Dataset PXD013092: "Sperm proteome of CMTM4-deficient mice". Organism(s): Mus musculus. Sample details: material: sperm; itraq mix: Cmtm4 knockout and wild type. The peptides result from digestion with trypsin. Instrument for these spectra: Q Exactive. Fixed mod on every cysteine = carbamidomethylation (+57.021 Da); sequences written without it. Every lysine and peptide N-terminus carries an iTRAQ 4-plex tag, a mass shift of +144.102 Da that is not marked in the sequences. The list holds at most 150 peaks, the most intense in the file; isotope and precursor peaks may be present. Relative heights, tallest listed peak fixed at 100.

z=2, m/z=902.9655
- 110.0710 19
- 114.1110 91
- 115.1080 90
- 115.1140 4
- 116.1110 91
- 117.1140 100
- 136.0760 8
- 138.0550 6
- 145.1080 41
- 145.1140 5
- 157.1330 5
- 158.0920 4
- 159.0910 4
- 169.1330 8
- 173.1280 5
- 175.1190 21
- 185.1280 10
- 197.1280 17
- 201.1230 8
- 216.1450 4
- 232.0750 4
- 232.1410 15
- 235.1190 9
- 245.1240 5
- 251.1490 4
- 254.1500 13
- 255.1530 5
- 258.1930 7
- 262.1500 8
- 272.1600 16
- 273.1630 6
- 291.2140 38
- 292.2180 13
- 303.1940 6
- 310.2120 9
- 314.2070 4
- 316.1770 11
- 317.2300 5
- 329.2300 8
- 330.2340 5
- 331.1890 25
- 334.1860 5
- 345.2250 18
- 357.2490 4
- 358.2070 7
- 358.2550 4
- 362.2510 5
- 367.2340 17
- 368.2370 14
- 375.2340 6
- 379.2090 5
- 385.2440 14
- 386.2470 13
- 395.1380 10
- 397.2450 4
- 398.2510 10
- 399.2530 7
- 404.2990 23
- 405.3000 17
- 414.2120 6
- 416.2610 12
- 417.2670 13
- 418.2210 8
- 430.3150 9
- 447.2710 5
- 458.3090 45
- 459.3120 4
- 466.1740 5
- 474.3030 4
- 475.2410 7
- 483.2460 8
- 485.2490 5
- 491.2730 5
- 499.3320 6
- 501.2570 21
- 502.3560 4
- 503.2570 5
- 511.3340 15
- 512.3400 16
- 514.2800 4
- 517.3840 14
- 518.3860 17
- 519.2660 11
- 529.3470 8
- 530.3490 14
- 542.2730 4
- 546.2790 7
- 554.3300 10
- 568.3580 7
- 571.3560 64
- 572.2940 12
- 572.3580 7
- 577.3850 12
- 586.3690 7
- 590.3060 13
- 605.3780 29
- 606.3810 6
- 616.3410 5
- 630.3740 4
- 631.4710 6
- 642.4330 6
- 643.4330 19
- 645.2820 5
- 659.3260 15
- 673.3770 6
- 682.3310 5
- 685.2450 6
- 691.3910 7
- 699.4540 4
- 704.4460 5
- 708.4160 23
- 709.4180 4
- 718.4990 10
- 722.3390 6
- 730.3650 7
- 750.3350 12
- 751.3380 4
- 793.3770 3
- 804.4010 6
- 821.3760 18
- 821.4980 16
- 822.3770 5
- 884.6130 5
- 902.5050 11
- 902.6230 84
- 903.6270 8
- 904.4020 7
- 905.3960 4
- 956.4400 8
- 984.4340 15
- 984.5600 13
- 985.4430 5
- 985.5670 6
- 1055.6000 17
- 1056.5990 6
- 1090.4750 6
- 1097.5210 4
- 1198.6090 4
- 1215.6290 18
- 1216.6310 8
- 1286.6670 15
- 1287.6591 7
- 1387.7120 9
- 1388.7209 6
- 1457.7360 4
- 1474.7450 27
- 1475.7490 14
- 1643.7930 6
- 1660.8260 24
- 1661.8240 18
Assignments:
110.07: imm H
114.11: reporter
115.11: reporter
115.11: reporter
116.11: reporter
117.11: reporter
136.08: imm Y
145.11: tag ion
158.09: y1-NH3
159.09: imm W
175.12: y1
245.12: y2-NH3
262.15: y2
303.19: a1
310.21: internal-PVL
331.19: b1
334.19: internal-HPV
358.21: y3-NH3
375.23: y3
395.14: internal-CAY
397.25: internal-PVLS
414.21: internal-YLH
418.22: b2
447.27: internal-LHPV
466.17: internal-ACAY
474.30: y4
485.25: internal-AYLH
491.27: a3
501.26: b3-H2O
519.27: b3
554.33: y5-NH3
571.36: y5
572.29: b4-H2O
572.36: y5+i
590.31: b4
691.39: y6-NH3
708.42: y6
709.42: y6+i
722.34: a5
750.34: b5
751.34: b5+i
793.38: a6
821.38: b6
821.50: y7
822.38: b6+i
956.44: a7
984.43: b7
984.56: y8
985.44: b7+i
985.57: y8+i
1055.60: y9
1056.60: y9+i
1097.52: b8
1198.61: y10-NH3
1215.63: y10
1216.63: y10+i
1286.67: y11
1287.66: y11+i
1387.71: y12
1388.72: y12+i
1474.75: y13
1475.75: y13+i
Proposed peptide: WSTACAYLHPVLSR (99%)
Mods: only the fixed ones; Cleavages seen: 13 of 13; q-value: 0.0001; From protein: Choline dehydrogenase, mitochondrial (Chdh, Q8BJ64); Taxon: Mus musculus; Observed mass: 1803.916 Da; Residues the ladder does not order: none